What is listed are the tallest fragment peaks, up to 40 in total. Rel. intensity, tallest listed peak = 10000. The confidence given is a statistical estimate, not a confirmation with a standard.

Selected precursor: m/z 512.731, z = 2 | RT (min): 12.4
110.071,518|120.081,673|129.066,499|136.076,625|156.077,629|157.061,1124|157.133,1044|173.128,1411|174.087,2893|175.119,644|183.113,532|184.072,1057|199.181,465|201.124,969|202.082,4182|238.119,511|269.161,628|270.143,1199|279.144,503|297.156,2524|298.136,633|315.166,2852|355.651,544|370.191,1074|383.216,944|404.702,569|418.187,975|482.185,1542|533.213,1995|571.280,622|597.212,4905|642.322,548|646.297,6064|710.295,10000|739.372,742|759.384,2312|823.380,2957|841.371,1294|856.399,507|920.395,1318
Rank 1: NSILDC[Carbamidomethyl]M[Oxidation]R
Match probability: 99%
Next best: none found
Calculated mass: 1023.4478 Da | Explained intensity: 75% | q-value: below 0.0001 | Precursor neutral mass: 1023.447 Da
Fragment ions:
| m/z | ion |
|---|---|
| 710.295 | y5 |
| 646.297 | y5-CH4SO |
| 597.212 | y4 |
| 202.082 | b2 |
| 823.380 | y6 |
| 174.087 | a2 |
| 315.166 | b3 |
| 297.156 | b3-H2O |
| 759.384 | y6-CH4SO |
| 533.213 | y4-CH4SO |
| 482.185 | y3 |
| 173.128 | SI-CO internal |
| 184.072 | b2-H2O |
| 418.187 | y3-CH4SO |
| 201.124 | SI internal |
| 175.119 | y1 |
| 298.136 | b3-NH3 |
| 355.651 | y5^2 |
| 183.113 | SI-H2O internal |

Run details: Species sampled: Scophthalmus maximus. Enzyme: trypsin. How were the spectra acquired? On Q Exactive HF, using HCD.